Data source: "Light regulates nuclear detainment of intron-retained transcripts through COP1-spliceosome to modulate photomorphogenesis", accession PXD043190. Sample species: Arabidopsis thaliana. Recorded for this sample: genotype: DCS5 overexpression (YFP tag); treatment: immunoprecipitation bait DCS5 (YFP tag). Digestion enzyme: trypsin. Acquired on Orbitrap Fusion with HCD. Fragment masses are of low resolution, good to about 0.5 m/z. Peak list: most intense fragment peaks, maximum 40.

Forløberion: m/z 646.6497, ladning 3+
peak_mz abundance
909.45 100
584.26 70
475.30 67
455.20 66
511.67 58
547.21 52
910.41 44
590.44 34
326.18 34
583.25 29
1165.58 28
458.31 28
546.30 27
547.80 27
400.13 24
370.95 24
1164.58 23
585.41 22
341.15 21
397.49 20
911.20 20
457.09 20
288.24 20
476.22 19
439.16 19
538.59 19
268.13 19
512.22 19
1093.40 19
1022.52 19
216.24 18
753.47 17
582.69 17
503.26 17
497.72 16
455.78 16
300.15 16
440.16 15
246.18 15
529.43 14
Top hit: NAHNFPLDLAAVEAPSTNG
Probability correct: 99%
Close rivals: nothing close
Chemical formula: C84H128N24O29 | Calculated monoisotopic mass: 1936.9279 Da | Precursor error: -0.3 ppm | Intensity explained: 56% | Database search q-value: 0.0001 | Precursor neutral mass: 1936.927 Da
Annotation:
341.15 → b6^2
455.20 → b8^2
458.31 → y5-17
475.30 → y5
476.22 → y5+i
511.67 → b9^2
546.30 → y6
547.21 → b10^2
583.25 → b11^2
584.26 → b5
585.41 → b5+i
909.45 → b8
910.41 → b8+i
1022.52 → b9
1164.58 → b11